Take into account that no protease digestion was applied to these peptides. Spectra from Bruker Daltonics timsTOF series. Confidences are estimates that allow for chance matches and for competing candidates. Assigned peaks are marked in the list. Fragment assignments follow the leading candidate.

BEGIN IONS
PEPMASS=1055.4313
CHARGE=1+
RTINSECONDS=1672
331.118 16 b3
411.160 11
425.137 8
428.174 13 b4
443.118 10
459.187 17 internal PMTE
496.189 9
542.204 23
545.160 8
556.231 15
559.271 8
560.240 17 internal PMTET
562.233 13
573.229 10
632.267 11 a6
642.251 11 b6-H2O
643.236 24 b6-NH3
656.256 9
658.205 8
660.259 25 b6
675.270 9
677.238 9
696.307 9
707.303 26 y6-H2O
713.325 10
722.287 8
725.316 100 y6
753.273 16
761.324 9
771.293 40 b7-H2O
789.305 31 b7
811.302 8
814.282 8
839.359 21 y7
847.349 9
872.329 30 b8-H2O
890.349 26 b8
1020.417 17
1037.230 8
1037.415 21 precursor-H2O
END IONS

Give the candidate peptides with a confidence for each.
  SENPMTETF - 99%

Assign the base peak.
The peak at m/z 725.316 is assigned to y6, which represents the last 6 residues (PMTETF), charge 1+.

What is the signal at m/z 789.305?
The signal at m/z 789.305 is annotated b7: the first 7 residues (SENPMTE), charge 1+.

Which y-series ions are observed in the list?
y6 and y7.

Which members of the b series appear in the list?
b3, b4, b6, b7 and b8.